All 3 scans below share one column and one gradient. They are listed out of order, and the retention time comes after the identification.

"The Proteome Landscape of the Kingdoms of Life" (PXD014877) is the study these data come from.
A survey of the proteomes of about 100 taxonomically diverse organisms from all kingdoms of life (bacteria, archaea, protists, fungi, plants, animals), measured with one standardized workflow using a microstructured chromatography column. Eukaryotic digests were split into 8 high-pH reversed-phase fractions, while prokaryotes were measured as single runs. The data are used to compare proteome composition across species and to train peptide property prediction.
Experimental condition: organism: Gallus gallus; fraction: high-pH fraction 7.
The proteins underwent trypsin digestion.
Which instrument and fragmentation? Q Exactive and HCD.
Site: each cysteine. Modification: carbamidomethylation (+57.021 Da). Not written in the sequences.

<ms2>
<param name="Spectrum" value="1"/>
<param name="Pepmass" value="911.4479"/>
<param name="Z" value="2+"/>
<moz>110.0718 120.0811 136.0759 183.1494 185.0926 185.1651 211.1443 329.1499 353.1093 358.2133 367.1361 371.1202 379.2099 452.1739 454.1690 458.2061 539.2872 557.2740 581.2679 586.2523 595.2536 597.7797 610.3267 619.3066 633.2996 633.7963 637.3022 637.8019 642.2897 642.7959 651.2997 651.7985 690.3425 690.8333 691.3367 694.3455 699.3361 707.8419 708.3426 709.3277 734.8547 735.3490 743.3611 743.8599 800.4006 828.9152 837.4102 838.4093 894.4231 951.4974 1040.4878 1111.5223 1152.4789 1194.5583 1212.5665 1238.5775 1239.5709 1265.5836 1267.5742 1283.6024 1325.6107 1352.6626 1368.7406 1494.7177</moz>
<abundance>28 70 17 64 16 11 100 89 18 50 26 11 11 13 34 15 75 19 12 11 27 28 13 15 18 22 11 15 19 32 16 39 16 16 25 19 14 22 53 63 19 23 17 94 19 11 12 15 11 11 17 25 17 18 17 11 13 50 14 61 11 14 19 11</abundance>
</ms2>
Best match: IQHSDQPSFATAPLFY
How sure: 99%
Fragment matches: 110.0718 = immonium H | 120.0811 = immonium F | 136.0759 = immonium Y | 329.1499 = y2 | 358.2133 = internal PLF | 379.2099 = b3 | 539.2872 = y4 | 581.2679 = b5 | 597.7797 = b11-H2O++ | 610.3267 = y5 | 633.2996 = b12-H2O++ | 633.7963 = b12-NH3++ | 690.8333 = b13++ | 691.3367 = b13++ isotope | 709.3277 = b6 | 1040.4878 = b9 | 1111.5223 = b10 | 1194.5583 = b11-H2O | 1212.5665 = b11 | 1265.5836 = b12-H2O | 1283.6024 = b12
RT (min): 155.8

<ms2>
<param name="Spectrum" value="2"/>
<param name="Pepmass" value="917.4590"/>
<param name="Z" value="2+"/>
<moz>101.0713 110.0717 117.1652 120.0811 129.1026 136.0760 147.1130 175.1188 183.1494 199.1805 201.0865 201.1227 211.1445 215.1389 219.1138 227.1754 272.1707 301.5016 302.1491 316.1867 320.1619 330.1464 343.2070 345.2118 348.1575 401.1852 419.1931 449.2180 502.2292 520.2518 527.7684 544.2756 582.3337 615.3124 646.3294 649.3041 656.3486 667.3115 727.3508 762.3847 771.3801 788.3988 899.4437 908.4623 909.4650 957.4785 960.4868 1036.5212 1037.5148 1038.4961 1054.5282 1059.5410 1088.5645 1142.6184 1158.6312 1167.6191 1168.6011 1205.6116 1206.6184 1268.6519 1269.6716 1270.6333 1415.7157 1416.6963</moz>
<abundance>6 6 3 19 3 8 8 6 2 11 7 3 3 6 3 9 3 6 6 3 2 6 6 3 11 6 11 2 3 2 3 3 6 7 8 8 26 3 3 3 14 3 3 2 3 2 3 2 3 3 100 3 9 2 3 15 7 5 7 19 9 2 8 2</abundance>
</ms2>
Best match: EAFAFTLPSVN(+0.98)NQAPAR
How sure: 98%
Fragment matches: 101.0713 = immonium Q | 120.0811 = immonium F | 175.1188 = y1 | 183.1494 = internal LP-CO | 201.0865 = b2 | 211.1445 = internal LP | 215.1389 = internal TL | 219.1138 = internal AF | 320.1619 = a3 | 330.1464 = b3-H2O | 343.2070 = y3 | 348.1575 = b3 | 401.1852 = b4-H2O | 419.1931 = b4 | 527.7684 = y10++ | 649.3041 = b6-H2O | 656.3486 = y6 | 667.3115 = b6 | 762.3847 = b7-H2O | 771.3801 = y7 | 908.4623 = p-H2O++ | 957.4785 = y9 | 1036.5212 = y10-H2O | 1037.5148 = y10-NH3 | 1054.5282 = y10 | 1167.6191 = y11 | 1268.6519 = y12 | 1415.7157 = y13
RT (min): 156.8

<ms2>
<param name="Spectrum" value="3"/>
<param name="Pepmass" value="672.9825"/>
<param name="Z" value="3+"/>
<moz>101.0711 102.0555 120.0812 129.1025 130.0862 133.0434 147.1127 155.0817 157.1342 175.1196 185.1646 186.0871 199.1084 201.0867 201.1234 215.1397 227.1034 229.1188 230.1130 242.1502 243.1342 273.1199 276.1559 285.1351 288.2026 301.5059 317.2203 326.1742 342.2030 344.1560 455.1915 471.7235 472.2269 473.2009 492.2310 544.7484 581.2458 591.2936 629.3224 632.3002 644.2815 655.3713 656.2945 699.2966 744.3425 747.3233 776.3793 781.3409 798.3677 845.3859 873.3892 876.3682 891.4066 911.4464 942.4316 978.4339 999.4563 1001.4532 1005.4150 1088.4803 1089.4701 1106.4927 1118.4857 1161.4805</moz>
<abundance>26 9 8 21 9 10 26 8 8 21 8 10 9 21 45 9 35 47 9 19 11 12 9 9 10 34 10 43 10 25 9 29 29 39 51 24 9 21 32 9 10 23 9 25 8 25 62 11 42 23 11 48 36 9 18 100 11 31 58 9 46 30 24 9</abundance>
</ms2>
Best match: ASNAEPEVIQSN(+0.98)GQVSEEK
How sure: 99%
Fragment matches: 101.0711 = immonium Q | 102.0555 = immonium E | 129.1025 = y1-H2O | 130.0862 = y1-NH3 | 147.1127 = y1 | 186.0871 = internal NA | 199.1084 = internal EP-CO | 201.0867 = internal AE | 201.1234 = internal EV-CO | 227.1034 = internal EP | 229.1188 = internal EV | 242.1502 = internal IQ | 273.1199 = b3 | 276.1559 = y2 | 326.1742 = internal PEV | 342.2030 = internal EVI | 344.1560 = b4 | 455.1915 = b5-H2O | 473.2009 = b5 | 492.2310 = y4 | 544.7484 = y10-H2O++ | 591.2936 = y5 | 699.2966 = b7 | 776.3793 = y7 | 781.3409 = b8-NH3 | 798.3677 = b8 | 873.3892 = y8-H2O | 891.4066 = y8 | 911.4464 = b9 | 978.4339 = y9 | 1088.4803 = y10-H2O | 1089.4701 = y10-NH3 | 1106.4927 = y10
RT (min): 70.1